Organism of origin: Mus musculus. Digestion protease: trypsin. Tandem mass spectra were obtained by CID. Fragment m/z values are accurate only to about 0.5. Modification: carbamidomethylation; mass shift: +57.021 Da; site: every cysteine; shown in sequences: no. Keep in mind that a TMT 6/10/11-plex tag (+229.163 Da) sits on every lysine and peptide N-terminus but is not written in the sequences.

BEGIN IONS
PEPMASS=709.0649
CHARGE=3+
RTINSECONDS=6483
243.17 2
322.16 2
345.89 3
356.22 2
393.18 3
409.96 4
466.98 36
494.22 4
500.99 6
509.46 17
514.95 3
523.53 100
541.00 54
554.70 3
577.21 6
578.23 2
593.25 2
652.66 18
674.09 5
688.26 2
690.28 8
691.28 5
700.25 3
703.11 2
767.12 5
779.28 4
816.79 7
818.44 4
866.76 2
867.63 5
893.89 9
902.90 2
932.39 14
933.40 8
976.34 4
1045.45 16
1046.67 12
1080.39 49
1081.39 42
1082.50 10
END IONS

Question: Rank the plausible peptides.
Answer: {"SFIIQNIPGFWVTAFR": "very strong, 99%"}

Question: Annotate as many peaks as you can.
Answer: 322.16 = y2+, 393.18 = y3+, 466.98 = b6++, 494.22 = y4+, 523.53 = b7++, 541.00 = y9++, 577.21 = b3+, 578.23 = b3+ M+1, 593.25 = y5+, 690.28 = b4+, 779.28 = y6+, 818.44 = b5+, 893.89 = b14-H2O++ or b14-NH3++, 932.39 = b6+, 933.40 = b6+ M+1, 1045.45 = b7+, 1080.39 = y9+, 1081.39 = y9+ M+1

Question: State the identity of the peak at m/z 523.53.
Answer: The identity of the m/z 523.53 peak is b7++: the first 7 residues (SFIIQNI), charge 2+.

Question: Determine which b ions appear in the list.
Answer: b3, b4, b5, b6 and b7.